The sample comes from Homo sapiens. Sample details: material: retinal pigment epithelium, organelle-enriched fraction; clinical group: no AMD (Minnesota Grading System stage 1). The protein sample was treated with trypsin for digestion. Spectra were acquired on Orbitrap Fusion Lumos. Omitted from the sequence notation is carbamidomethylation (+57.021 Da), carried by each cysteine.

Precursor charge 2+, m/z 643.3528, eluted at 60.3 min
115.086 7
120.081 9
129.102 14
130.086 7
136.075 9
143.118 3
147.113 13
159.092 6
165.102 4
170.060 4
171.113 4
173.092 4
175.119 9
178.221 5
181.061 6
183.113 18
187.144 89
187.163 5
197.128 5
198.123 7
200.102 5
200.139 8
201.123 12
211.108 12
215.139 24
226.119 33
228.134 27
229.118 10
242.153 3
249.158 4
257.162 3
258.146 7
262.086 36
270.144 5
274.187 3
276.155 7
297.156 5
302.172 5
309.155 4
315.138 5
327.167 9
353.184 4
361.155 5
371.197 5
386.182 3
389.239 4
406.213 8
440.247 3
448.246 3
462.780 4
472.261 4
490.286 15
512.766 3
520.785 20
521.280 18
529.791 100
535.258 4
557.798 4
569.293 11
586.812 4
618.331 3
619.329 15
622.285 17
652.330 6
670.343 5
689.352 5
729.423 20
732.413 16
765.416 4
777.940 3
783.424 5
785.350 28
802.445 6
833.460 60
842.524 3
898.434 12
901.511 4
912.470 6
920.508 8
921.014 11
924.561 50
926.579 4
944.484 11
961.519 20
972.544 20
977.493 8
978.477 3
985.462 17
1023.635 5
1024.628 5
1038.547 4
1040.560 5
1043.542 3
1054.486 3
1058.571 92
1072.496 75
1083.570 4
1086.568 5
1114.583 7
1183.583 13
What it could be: {"INPQTLETLEK": "99%"}
Chemical formula: C56H96N14O20
Error: -1.2 ppm
Source protein: Beta,beta-carotene 15,15'-dioxygenase (BCO1, Q9HAY6)
Protein positions: 147-157
Species: Homo sapiens
Measured neutral mass: 1284.691 Da
Interpreted peaks: 129.102 = y1-H2O; 130.086 = y1-NH3; 147.113 = y1; 200.139 = a2; 211.108 = b2-NH3; 228.134 = b2; 258.146 = y2-H2O; 276.155 = y2; 309.155 = int PQT-H2O; 327.167 = int PQT; 389.239 = y3; 440.247 = int PQTL; 472.261 = y8-H2O(2+); 490.286 = y4; 520.785 = y9-H2O(2+); 521.280 = y9-NH3(2+); 529.791 = y9(2+); 569.293 = int PQTLE; 586.812 = y10(2+); 619.329 = y5; 670.343 = int PQTLET; 732.413 = y6; 833.460 = y7; 944.484 = y8-NH3; 961.519 = y8; 1040.560 = y9-H2O; 1058.571 = y9
Probably co-isolated: TLSSLYSEMQK/2 at m/z 643.82, with 215.139 = b2; 302.172 = b3; 406.213 = y3; 535.258 = y4; 622.285 = y5; 785.350 = y6; 898.434 = y7; 985.462 = y8; 1072.496 = y9